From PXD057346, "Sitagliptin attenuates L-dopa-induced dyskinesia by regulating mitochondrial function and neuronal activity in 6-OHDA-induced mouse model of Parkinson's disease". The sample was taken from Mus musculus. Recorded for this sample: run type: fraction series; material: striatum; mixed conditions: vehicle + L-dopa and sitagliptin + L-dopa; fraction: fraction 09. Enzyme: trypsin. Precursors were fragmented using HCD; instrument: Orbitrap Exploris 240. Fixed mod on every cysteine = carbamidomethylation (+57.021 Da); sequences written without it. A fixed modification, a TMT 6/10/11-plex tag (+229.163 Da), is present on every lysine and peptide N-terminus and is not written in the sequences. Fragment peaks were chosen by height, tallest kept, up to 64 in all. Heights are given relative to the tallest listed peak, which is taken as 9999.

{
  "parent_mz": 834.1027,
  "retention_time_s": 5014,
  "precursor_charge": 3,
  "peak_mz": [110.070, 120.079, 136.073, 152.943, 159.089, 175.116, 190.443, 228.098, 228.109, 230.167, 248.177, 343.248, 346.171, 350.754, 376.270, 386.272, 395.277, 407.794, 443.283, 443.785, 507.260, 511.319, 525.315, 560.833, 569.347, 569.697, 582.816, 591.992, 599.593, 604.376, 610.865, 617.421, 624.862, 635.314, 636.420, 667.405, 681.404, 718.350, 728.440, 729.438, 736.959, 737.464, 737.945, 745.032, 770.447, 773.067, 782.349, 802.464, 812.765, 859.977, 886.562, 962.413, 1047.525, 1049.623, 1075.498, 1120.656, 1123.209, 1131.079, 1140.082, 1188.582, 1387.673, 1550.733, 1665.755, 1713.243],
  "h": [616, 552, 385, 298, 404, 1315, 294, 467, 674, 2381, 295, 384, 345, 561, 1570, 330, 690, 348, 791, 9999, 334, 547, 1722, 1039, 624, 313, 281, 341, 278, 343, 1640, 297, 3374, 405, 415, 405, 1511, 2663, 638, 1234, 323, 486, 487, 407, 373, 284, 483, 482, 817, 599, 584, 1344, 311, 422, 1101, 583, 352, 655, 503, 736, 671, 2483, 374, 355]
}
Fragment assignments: 175.116 y1, 507.260 y4, 635.314 y5, 782.349 y6, 343.248 b1, 350.754 b2++, 386.272 b3++, 886.562 b4, 443.785 b4++, 1049.623 b5, 525.315 b5++, 1120.656 b6, 560.833 b6++, 624.862 b7++, 681.404 b8++, 737.945 b9++, 802.464 b10++, 859.977 b11++, 718.350 y6-CH4SO, 962.413 y8-CH4SO, 1075.498 y9-CH4SO, 1188.582 y10-CH4SO, 1387.673 y12-CH4SO, 1550.733 y13-CH4SO, 1665.755 y14-CH4SO, 729.438 b9-NH3++, 812.765 precursor-CH4SO+++, 120.079 F immonium, 136.073 Y immonium, 230.167 whole tag
First choice: IKADYAQLLEDM(ox)QNAFR
Estimated confidence: confident, 99%
Mods: oxidation on M12
Elemental formula: C105[13C]8H180N26[15N]2O33S
Theoretical neutral mass: 2499.3197 Da
From protein: V-type proton ATPase catalytic subunit A (Atp6v1a, P50516)
Residues: 597-613
Protein's organism: Mus musculus